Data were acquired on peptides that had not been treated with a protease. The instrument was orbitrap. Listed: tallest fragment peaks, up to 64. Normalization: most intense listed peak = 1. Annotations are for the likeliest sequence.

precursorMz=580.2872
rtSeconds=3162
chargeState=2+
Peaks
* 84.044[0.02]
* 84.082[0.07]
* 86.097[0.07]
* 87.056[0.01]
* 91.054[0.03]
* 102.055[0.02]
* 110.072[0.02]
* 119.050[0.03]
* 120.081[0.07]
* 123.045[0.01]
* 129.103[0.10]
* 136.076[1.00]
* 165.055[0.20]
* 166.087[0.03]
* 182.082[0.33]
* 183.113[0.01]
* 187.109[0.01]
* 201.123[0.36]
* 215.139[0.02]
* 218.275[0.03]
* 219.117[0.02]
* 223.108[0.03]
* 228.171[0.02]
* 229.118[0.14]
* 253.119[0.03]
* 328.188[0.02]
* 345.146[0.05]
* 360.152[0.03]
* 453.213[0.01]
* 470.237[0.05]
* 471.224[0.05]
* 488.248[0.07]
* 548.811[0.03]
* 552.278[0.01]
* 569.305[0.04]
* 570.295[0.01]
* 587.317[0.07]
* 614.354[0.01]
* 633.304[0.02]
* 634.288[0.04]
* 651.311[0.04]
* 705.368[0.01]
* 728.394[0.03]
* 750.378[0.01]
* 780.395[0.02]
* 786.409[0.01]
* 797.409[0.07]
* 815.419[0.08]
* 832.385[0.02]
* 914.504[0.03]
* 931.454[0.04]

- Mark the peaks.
  182.08 y1 +Y | 345.15 y2 +Y | 832.39 y7 | 931.45 y8 +V | 229.12 b2 +DI | 328.19 b3 +V | 614.35 b6 +KGT | 728.39 b7 +N | 815.42 b8 +S | 201.12 a2 | 228.17 int. VK | 360.15 int. GTNS | 84.08 imm(K-NH3) | 86.10 imm(L/I) | 87.06 imm(N) | 136.08 imm(Y)

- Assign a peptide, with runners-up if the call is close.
  DIVKGTNSYY
Confidence: very strong, 99%

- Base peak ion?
  m/z 136.076: imm(Y), the immonium ion of tyrosine.

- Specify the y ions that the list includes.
  y1, y2, y7 and y8.

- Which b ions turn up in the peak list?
  b2, b3, b6, b7 and b8.

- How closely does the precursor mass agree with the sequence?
  The calculated m/z equals 580.2851; accordingly, the error equals +3.6 ppm.